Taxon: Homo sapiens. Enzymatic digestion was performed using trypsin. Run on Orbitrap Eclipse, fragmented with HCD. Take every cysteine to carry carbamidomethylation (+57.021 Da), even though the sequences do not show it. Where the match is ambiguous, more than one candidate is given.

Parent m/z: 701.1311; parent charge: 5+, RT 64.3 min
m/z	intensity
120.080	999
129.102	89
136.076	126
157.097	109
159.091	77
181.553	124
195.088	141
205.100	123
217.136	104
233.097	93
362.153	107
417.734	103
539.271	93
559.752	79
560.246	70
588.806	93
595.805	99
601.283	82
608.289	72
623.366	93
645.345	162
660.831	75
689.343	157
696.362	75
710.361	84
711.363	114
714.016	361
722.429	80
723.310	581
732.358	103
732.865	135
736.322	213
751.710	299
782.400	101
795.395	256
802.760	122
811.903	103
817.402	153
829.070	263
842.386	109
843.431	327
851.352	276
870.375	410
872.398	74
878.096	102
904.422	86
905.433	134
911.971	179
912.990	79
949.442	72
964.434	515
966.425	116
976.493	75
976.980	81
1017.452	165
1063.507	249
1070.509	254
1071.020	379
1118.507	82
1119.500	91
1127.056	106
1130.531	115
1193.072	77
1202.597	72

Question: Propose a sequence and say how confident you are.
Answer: GHLGDQDFFTMIGMEHPKLFHVLDCTWNR (confidence 0.99)

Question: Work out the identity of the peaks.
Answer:
mz,ion
120.080,imm F
159.091,imm W
195.088,b_2
205.100,internal TM-CO
233.097,internal TM
362.153,b_7++
559.752,b_10++
608.289,b_6
623.366,internal PKLFH
714.016,y_17+++
723.310,b_7
736.322,y_5
751.710,y_18+++
795.395,y_19+++
829.070,y_20+++
842.386,a_8
843.431,y_13++
851.352,y_6
870.375,b_8
878.096,y_21+++
911.971,y_14++
964.434,y_7
976.493,y_15++
1017.452,b_9
1063.507,y_8
1070.509,y_17++
1118.507,b_10
1127.056,y_18++

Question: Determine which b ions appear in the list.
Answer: b2, b6, b7, b8, b9 and b10.

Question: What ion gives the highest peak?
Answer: m/z 120.080 is due to imm F, that is, the immonium ion of phenylalanine.